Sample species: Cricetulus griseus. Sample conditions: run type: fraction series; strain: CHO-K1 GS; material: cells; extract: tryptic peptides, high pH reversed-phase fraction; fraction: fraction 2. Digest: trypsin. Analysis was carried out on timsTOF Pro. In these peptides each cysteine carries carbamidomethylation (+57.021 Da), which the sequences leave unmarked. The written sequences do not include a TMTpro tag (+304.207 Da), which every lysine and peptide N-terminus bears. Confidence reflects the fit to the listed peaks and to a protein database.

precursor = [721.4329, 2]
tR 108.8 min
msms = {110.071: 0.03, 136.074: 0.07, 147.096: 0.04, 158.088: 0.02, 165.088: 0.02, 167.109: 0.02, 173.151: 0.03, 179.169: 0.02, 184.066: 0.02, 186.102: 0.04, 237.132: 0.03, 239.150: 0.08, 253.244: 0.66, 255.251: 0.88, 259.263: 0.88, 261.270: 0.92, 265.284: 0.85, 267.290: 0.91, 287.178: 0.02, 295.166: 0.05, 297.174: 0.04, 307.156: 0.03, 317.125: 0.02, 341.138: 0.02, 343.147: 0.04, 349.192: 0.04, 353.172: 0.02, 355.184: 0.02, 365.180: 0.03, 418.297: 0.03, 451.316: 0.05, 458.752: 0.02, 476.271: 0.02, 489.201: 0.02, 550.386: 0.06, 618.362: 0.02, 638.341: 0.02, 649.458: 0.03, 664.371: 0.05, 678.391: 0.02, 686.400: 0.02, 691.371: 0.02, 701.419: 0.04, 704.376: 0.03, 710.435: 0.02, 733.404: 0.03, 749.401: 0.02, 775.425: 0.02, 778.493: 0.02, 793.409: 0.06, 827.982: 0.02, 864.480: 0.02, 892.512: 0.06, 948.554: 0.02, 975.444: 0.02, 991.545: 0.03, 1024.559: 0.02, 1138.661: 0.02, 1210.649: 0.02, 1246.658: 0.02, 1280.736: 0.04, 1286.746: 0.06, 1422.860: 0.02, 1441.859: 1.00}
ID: LMDEVVK (tentative, 60%)
Fragment matches:
  418.297 b1
  451.316 y1
  550.386 y2
  649.458 y3
  664.371 b3
  778.493 y4
  793.409 b4
  991.545 b6
  1024.559 y6
  1441.859 precursor